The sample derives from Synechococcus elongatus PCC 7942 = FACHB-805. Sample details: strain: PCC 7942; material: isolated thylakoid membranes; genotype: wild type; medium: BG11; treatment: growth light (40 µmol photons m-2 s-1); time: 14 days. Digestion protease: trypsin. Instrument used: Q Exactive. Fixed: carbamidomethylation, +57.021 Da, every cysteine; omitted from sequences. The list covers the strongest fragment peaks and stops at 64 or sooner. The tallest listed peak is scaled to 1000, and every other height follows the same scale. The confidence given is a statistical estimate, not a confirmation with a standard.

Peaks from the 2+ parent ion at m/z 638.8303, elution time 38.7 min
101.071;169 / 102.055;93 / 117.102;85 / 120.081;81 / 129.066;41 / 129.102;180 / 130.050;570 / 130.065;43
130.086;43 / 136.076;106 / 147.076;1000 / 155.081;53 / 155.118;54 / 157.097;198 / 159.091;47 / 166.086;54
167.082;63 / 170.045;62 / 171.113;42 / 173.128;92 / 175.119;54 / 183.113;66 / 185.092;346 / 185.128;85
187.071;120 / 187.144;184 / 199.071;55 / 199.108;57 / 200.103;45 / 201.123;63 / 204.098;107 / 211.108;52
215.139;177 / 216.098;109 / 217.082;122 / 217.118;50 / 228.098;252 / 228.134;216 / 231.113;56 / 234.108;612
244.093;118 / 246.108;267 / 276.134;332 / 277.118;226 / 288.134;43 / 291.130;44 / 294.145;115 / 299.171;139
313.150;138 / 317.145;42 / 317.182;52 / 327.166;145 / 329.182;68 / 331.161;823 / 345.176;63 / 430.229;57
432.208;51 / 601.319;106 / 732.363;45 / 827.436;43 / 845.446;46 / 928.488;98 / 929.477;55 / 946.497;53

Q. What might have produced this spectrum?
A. KTWTTNLTPSQ (very high)

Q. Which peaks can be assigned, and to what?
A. {"147.08": "y1", "234.11": "y2", "331.16": "y3", "432.21": "y4", "732.36": "b6", "845.45": "b7", "946.50": "b8", "129.07": "y1-H2O", "130.05": "y1-NH3", "216.10": "y2-H2O", "217.08": "y2-NH3", "313.15": "y3-H2O", "827.44": "b7-H2O", "928.49": "b8-H2O", "929.48": "b8-NH3", "157.10": "int(PS-CO)", "167.08": "int(PS-H2O)", "171.11": "int(TP-CO)", "185.09": "int(PS)", "187.14": "int(LT-CO)", "199.11": "int(TP)", "215.14": "int(LT)", "228.13": "int(NL)", "288.13": "int(TW)", "317.15": "int(TTN)", "329.18": "int(TNL)", "430.23": "int(TTNL)", "101.07": "Imm-Q", "159.09": "Imm-W"}

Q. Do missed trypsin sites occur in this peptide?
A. Uncut after K1; total 1.

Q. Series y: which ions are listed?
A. y1, y2, y3 and y4.

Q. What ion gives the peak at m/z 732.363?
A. Ion: b6. m/z: 732.363. Corresponds to the first 6 residues (KTWTTN), charge 1+.

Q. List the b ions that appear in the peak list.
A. b6, b7 and b8.